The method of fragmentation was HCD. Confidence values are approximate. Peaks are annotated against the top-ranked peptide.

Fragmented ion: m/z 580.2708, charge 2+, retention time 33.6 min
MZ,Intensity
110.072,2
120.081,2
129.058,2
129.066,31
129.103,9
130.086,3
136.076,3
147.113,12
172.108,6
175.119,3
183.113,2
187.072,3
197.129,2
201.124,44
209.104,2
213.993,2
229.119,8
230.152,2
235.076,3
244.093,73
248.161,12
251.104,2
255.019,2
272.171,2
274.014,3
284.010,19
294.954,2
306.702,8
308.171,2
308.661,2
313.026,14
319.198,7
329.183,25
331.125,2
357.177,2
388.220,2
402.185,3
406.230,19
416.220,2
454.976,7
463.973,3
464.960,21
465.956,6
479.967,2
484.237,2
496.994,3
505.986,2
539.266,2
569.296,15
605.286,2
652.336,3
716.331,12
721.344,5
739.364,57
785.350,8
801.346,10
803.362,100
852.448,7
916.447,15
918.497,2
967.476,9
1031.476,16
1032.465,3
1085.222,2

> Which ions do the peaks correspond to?
803.36	y7
244.09	b3
739.36	y7-CH4SO
201.12	internal IS
129.07	b2
329.18	a4
406.23	y4
1031.48	y9
916.45	y8
569.30	y5
716.33	y6
248.16	y2
147.11	y1
129.10	y1-H2O
967.48	y9-CH4SO
785.35	y7-H2O
229.12	internal DI
319.20	y3
852.45	y8-CH4SO
652.34	y6-CH4SO
130.09	y1-NH3
235.08	internal SM(+15.99)
136.08	Y immonium
402.19	y7++
187.07	internal AD
388.22	y4-H2O
357.18	b4
230.15	y2-H2O
251.10	internal YS
183.11	internal IS-H2O

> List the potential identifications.
GADISM(+15.99)YSATK
ID confidence: 99%

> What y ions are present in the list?
y1, y2, y3, y4, y5, y6, y7, y8 and y9.

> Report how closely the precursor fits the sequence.
Taking 580.2686 as the calculated m/z, the error equals +3.8 ppm.